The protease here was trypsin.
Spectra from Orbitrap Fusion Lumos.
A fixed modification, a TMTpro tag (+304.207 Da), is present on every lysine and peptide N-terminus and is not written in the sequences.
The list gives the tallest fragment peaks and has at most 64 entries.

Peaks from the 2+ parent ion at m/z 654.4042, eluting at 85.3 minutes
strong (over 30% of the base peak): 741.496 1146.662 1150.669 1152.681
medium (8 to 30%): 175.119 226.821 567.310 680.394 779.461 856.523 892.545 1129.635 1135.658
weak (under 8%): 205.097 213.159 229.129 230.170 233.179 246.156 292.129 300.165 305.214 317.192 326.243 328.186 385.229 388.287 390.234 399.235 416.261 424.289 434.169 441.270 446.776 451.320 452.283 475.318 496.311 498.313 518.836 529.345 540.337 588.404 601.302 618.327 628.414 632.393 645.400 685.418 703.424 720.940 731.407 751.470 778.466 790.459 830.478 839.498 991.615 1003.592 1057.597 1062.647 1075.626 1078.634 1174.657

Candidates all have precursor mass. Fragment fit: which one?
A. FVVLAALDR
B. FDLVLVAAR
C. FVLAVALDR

FDLVLVAAR, listed as B.

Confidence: 99%
Explained peaks: {"y1": 175.119, "y2-17": 229.129, "y2": 246.156, "y3-17": 300.165, "intact tag": 305.214, "y3": 317.192, "int. LVL": 326.243, "int. DLV": 328.186, "y4-17": 399.235, "y4": 416.261, "a1": 424.289, "int. DLVL": 441.270, "b1": 452.283, "y5": 529.345, "b2": 567.310, "y6": 628.414, "p-18^2": 645.400, "b3": 680.394, "y7": 741.496, "a4": 751.470, "b4": 779.461, "y8-17": 839.498, "y8": 856.523, "b5": 892.545, "b6": 991.615, "b7": 1062.647}